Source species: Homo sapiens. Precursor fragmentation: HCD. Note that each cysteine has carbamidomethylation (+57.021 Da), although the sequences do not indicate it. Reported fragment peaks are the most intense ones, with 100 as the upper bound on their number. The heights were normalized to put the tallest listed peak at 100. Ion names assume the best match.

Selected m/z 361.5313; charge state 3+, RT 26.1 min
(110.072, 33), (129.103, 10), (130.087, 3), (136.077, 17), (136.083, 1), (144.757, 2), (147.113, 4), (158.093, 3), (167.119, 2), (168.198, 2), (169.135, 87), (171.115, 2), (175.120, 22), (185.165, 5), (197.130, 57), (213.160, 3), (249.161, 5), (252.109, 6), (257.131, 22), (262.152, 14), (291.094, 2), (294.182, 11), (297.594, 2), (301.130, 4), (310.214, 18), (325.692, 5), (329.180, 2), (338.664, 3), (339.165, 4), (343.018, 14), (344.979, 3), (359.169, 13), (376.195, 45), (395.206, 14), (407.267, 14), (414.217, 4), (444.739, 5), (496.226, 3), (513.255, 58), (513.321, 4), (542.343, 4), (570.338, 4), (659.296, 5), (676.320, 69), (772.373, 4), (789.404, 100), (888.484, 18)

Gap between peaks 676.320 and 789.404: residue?
The interval measures 113.084 and matches leucine or isoleucine (L/I), residue mass 113.084.

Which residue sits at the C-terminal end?
It is arginine (R).

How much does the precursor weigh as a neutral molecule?
1081.572 Da, where the mass equals 3 times (m/z − 1.00728).

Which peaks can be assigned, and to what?
Imm-H: 110.072
Imm-Y: 136.077
y1-17: 158.093
a2: 167.119
int PV-28: 169.135
y1: 175.120
int VL-28: 185.165
int PV: 197.130
int VL: 213.160
int HN: 252.109
y4(2+): 257.131
y2: 262.152
b3: 294.182
int YH: 301.130
int PVL: 310.214
y8(3+): 329.180
y5(2+): 338.664
y3-17: 359.169
y3: 376.195
y6(2+): 395.206
b4: 407.267
int LYH: 414.217
y7(2+): 444.739
y4-17: 496.226
y4: 513.255
b5: 570.338
y5-17: 659.296
y5: 676.320
y6-17: 772.373
y6: 789.404

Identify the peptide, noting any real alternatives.
PPVLYHNSR
Conf.: confident
Could also be: nothing close